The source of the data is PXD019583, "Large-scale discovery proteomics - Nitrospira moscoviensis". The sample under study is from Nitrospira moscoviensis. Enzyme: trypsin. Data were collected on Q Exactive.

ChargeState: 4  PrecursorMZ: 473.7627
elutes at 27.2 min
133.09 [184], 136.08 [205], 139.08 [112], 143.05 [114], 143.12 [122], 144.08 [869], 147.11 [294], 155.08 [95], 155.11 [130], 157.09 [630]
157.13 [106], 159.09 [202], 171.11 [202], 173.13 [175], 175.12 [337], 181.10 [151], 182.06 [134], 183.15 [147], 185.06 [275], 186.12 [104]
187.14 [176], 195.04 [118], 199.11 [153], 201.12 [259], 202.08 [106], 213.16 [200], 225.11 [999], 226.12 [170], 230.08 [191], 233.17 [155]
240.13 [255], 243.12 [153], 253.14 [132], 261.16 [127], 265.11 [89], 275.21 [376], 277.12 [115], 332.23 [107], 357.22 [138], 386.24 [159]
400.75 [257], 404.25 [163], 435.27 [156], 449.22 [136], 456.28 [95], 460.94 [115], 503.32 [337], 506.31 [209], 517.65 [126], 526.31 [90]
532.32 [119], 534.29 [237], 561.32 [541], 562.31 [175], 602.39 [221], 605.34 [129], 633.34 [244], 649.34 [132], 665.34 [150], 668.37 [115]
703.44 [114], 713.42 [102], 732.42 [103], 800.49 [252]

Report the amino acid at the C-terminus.
Lysine [K].

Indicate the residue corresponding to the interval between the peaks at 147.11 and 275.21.
A gap of 128.10 fits lysine (K), residue mass 128.09.

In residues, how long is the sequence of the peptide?
16 amino acid residues.

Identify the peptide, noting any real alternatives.
  DNTIKLFEMPTVVEKK (high)

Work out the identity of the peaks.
{"y1": 147.11, "y2": 275.21, "y3": 404.25, "y4": 503.32, "y5": 602.39, "y6": 703.44, "y7": 800.49, "y7++": 400.75, "b2": 230.08, "y3-H2O": 386.24, "b6-NH3": 668.37, "a2": 202.08}

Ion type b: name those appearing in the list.
b2.

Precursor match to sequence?
A theoretical m/z of 473.7604 puts the error at +4.9 ppm.

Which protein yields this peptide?
Uncharacterized protein (NITMOv2_3628, A0A0K2GGD6), residues 268 to 283.